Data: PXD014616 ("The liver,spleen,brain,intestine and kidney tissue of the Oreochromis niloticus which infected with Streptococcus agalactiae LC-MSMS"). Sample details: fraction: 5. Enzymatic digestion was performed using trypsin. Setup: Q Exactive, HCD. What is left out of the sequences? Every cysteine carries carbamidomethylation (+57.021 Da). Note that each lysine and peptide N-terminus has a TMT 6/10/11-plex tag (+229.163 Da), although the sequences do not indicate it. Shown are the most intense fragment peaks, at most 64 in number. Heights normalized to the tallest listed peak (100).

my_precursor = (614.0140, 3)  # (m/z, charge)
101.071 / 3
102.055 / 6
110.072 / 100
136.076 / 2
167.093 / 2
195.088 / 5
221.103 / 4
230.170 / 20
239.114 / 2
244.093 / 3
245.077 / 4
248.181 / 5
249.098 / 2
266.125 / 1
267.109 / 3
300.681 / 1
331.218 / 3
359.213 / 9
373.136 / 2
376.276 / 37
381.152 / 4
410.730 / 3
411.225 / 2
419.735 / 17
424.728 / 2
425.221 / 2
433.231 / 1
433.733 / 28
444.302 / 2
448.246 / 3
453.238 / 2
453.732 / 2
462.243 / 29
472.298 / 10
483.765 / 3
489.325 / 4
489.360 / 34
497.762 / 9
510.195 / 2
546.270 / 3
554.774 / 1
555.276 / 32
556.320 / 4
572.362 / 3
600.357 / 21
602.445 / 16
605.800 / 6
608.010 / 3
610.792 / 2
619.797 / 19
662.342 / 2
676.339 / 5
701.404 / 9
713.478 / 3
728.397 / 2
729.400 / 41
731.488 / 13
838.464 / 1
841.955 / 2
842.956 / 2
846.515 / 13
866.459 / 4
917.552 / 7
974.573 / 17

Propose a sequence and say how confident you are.
ELQEHGADELLK
How sure: high

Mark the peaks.
y1 +K at 376.276, y2 +L at 489.360, y3 +L at 602.445, y4 +E at 731.488, y5 +D at 846.515, y6 +A at 917.552, y7 +G at 974.573, y8++ +H at 556.320, b1 +E at 359.213, b2 +L at 472.298, b3 +Q at 600.357, b4 +E at 729.400, b5 +H at 866.459, b5++ at 433.733, b6++ +G at 462.243, b7++ +A at 497.762, b8++ +D at 555.276, b9++ +E at 619.797, b10++ +L at 676.339, y4-H2O at 713.478, b5-H2O++ at 424.728, b5-NH3++ at 425.221, b6-H2O++ at 453.238, b6-NH3++ at 453.732, b8-H2O++ at 546.270, b9-H2O++ at 610.792, a1 at 331.218, a2 at 444.302, a3 at 572.362, a4 at 701.404, a5 at 838.464, parent-H2O+++ at 608.010, HG-CO internal at 167.093, HG internal at 195.088, EH-CO internal at 239.114, GAD internal at 244.093, DE internal at 245.077, EH-H2O internal at 249.098, HGA internal at 266.125, EH internal at 267.109, GADE internal at 373.136, HGAD internal at 381.152, imm Q at 101.071, imm E at 102.055, imm H at 110.072, tag ion at 230.170

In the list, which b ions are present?
b1, b2, b3, b4, b5, b6, b7, b8, b9 and b10.

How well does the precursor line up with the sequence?
Theory gives m/z 614.0121; the error is then +3.1 ppm.

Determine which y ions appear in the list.
y1, y2, y3, y4, y5, y6, y7 and y8.